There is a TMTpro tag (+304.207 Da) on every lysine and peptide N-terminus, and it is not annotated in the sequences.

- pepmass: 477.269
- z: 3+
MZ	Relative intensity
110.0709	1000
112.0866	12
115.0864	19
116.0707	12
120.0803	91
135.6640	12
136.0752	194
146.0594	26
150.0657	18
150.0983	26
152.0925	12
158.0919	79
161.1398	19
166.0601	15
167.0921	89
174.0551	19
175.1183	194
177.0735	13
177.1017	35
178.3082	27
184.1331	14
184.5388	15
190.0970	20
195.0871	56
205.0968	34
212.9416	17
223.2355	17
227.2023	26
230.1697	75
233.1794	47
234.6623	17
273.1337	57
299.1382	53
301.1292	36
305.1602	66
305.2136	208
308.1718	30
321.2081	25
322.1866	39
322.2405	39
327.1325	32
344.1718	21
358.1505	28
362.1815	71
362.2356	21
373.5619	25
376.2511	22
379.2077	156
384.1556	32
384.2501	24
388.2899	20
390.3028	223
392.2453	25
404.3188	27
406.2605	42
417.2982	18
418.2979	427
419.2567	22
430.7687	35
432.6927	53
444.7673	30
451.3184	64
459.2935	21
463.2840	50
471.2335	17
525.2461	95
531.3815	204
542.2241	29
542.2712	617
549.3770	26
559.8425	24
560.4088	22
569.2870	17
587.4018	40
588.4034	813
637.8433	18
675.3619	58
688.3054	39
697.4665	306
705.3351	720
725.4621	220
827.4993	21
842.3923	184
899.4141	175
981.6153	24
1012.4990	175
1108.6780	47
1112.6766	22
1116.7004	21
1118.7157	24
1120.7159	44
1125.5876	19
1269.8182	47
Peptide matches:
1. ILGHYYGFR, 99%
PTMs: only the fixed ones; Formula: C63[13C]7H101N15[15N]2O15; Theoretical neutral mass: 1428.7839 Da; Share of listed intensity explained: 82%; Cleavages seen: 8 of 8; Source protein: Mitochondrial coenzyme A transporter SLC25A42 (Slc25a42, Q8R0Y8)
Explained peaks: 110.0709 = Imm-H | 588.4034 = b3 | 705.3351 = y5 | 542.2712 = y4 | 418.2979 = b1 | 697.4665 = a4 | 390.3028 = a1 | 725.4621 = b4 | 305.2136 = tag ion | 531.3815 = b2 | 175.1183 = y1 | 136.0752 = Imm-Y | 842.3923 = y6 | 1012.4990 = y8 | 899.4141 = y7 | 379.2077 = y3 | 525.2461 = y4-NH3 | 120.0803 = Imm-F | 167.0921 = GH-CO internal | 158.0919 = y1-NH3 | 362.1815 = y3-NH3 | 305.1602 = y2-NH3 | 273.1337 = HY-CO internal | 195.0871 = GH internal | 299.1382 = YY-CO internal | 688.3054 = y5-NH3 | 322.1866 = y2 | 301.1292 = HY internal | 177.1017 = GF-CO internal | 205.0968 = GF internal | 384.1556 = YYG internal | 327.1325 = YY internal | 308.1718 = LGH internal | 444.7673 = b5^2+ | 358.1505 = GHY internal | 560.4088 = a3 | 471.2335 = LGHY internal | 112.0866 = Imm-R-NH3

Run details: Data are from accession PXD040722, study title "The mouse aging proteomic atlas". This one is from Mus musculus. The digesting enzyme was trypsin. Data were collected on Orbitrap Fusion Lumos.